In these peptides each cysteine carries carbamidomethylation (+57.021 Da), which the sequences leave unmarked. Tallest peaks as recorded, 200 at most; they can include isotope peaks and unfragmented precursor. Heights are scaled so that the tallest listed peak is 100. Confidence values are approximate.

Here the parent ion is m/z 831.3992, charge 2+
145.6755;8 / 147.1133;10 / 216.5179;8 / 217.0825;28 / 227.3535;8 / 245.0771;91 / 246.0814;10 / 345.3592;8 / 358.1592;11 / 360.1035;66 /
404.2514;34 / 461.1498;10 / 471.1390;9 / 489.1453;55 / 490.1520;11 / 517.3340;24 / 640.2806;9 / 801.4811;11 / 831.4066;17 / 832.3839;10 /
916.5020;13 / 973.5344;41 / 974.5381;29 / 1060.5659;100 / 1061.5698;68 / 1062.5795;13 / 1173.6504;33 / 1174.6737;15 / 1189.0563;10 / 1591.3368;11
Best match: DEDEISGDGNLLGSIK
ID confidence: 0.99
Modifications: none
Theoretical neutral mass: 1660.7792 Da
Intensity explained: 87%
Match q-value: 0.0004
Order taken from the database: D1-E2, G9-L11, G13-I15
Peak identities:
147.1133 → y1+
404.2514 → y4+
517.3340 → y5+
801.4811 → y8+
916.5020 → y9+
973.5344 → y10+
1060.5659 → y11+
1173.6504 → y12+
245.0771 → b2+
360.1035 → b3+
489.1453 → b4+
471.1390 → b4-H2O+
217.0825 → a2+
461.1498 → a4+
358.1592 → int DEI
246.0814 → b2+ 13C
490.1520 → b4+ 13C
974.5381 → y10+ 13C
1061.5698 → y11+ 13C
1062.5795 → y11+ 13C2

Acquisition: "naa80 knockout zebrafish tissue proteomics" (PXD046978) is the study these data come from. The sample comes from Danio rerio. Recorded for this sample: material: gut; genotype: wild type. The protease used was trypsin. Instrument: Orbitrap Exploris 480; fragmentation: HCD.